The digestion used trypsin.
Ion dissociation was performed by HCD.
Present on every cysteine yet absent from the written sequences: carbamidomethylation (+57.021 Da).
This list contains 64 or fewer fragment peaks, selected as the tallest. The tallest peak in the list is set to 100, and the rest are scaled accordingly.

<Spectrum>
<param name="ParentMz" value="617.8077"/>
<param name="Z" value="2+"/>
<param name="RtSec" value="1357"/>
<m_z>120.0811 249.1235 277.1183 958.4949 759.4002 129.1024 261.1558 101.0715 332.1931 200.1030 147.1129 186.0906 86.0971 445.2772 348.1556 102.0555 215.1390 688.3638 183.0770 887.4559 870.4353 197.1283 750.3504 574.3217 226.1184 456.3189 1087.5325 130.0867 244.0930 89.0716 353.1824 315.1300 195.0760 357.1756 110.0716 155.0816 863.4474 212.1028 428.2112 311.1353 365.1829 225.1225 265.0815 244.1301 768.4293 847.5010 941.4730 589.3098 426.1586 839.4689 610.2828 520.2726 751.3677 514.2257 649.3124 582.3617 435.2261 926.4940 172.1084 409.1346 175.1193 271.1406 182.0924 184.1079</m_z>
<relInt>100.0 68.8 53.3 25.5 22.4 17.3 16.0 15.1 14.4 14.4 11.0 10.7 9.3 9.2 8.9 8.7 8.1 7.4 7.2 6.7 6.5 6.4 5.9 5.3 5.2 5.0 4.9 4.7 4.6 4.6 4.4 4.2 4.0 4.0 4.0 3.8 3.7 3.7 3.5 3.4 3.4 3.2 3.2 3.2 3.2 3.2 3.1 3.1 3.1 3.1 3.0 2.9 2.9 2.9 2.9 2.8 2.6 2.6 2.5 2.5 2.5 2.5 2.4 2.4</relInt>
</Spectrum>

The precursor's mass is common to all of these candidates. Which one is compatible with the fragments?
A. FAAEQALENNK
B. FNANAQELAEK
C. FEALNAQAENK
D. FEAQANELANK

D, namely FEAQANELANK. Matched ions (b and y): 4 for A, 3 for B, 7 for C and 12 for D.

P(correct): 99%
Fragment ions: 120.0811 = F immonium | 249.1235 = a2 | 277.1183 = b2 | 958.4949 = y9 | 759.4002 = y7 | 129.1024 = y1-H2O | 261.1558 = y2 | 101.0715 = Q immonium | 332.1931 = y3 | 200.1030 = internal-AQ | 147.1129 = y1 | 86.0971 = L/I immonium | 445.2772 = y4 | 348.1556 = b3 | 102.0555 = E immonium | 688.3638 = y6 | 887.4559 = y8 | 870.4353 = y8-NH3 | 574.3217 = y5 | 1087.5325 = y10 | 130.0867 = y1-NH3 | 244.0930 = internal-NE | 315.1300 = internal-ANE | 357.1756 = internal-NEL | 428.2112 = internal-ANEL | 244.1301 = y2-NH3 | 941.4730 = y9-NH3 | 435.2261 = y8-H2O²⁺ | 172.1084 = internal-AQ-CO | 271.1406 = internal-AQA